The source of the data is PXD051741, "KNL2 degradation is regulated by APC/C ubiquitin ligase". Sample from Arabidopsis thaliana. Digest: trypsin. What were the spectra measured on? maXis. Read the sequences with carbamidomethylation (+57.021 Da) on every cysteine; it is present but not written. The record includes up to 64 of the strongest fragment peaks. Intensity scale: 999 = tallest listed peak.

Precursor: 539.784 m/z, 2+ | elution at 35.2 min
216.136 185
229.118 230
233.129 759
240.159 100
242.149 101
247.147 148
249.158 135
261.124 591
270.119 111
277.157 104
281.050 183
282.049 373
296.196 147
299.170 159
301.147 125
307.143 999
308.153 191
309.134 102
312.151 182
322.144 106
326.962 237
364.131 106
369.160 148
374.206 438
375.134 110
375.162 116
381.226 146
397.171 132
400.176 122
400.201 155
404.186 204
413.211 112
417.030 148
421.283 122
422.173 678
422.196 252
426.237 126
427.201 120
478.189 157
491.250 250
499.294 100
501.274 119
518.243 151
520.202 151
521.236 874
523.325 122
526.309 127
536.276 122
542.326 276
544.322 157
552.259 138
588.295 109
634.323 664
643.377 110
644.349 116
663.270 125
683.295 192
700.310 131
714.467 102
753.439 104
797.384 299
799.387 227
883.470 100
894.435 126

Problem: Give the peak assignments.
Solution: y2 at 307.143, y4 at 521.236, y3 at 422.173, y5 at 634.323, y4++ at 261.124, LPY internal at 374.206, y6 at 797.384, YIVD internal at 491.250, y7 at 894.435, VDC internal at 375.134

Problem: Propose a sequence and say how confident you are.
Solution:
1. ALPYIVDCK (99%)

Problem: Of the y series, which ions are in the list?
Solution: y2, y3, y4, y5, y6 and y7.

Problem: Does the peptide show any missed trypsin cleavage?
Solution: The peptide contains none.

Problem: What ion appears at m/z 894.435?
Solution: The ion y7 gives the peak at m/z 894.435; it corresponds to the last 7 residues (PYIVDCK), charge 1+.